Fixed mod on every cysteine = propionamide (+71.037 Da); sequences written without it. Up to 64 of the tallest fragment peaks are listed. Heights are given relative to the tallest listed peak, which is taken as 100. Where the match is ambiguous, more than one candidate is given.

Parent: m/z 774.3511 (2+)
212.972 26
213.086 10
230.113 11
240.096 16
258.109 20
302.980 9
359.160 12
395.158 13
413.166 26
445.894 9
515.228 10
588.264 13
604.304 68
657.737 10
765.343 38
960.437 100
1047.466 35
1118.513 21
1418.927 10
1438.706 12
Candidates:
- QETAASPGSDPSGSTR: 90%
Mods: none
Chemical formula: C60H98N20O28
Calculated mass: 1546.6859 Da
Error: +1.1 ppm
Intensity explained: 81%
Protein match: Kelch domain containing 7A (KLHDC7A, G3MX28)
Location: 351-366
Precursor neutral mass: 1546.688 Da
Order not fixed by the main ion series: Q1-E2, P7-D10, P11-R16
Interpreted peaks: 213.086 [int(DP)], 230.113 [a_2], 240.096 [b_2-H2O], 258.109 [b_2], 359.160 [b_3], 413.166 [b_4-NH3], 515.228 [y_11-H2O++], 588.264 [b_6], 604.304 [y_6], 765.343 [prec-H2O++], 960.437 [y_10], 1047.466 [y_11], 1118.513 [y_12]

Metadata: The sample material stems from Bos taurus. Sample conditions: strain: German Holstein; material: kidney cortex and medulla; medium: total mixed ration, 15% crude protein. The peptides come from proteins digested with trypsin. The measurements were made on Q Exactive HF.